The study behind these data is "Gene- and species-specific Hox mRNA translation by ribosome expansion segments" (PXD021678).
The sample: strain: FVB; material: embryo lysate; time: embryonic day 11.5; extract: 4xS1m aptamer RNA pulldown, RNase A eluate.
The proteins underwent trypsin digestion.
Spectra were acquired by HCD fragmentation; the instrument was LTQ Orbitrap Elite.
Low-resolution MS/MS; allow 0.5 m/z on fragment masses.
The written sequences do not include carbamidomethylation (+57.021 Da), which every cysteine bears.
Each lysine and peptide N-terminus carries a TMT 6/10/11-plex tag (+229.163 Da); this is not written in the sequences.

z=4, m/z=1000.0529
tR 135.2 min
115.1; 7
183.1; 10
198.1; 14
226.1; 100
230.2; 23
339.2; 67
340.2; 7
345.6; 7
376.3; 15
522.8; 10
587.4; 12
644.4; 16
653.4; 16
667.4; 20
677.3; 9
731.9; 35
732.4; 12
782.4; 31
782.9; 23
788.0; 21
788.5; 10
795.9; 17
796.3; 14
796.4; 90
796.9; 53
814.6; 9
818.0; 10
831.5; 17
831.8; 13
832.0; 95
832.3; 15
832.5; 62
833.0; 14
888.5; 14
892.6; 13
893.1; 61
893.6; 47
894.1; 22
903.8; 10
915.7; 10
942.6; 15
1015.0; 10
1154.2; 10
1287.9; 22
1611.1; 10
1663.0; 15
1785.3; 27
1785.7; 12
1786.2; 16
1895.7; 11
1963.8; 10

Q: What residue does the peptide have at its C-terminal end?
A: K = lysine.

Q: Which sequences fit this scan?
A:
1. QKVTEECEEAIPQLVPIGETPDKENVK (confidence 99%)

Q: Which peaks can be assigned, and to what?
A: y1 = 376.3, b5++ = 522.8, b6++ = 587.4, y7++ = 644.4, b7++ = 667.4, b8++ = 731.9, b9++ = 796.4, b3 = 814.6, b10++ = 832.0, b11++ = 888.5, y12++ = 893.1, b4 = 915.7, y13++ or y21+++ = 942.6, y7 = 1287.9, b10 = 1663.0, y12 = 1785.3

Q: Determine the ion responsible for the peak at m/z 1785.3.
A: The ion y12 gives the peak at m/z 1785.3; it corresponds to the last 12 residues (PIGETPDKENVK), charge 1+.

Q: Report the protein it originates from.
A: Ribosomal L1 domain-containing protein 1 (Rsl1d1, Q8BVY0), residues 341 to 367.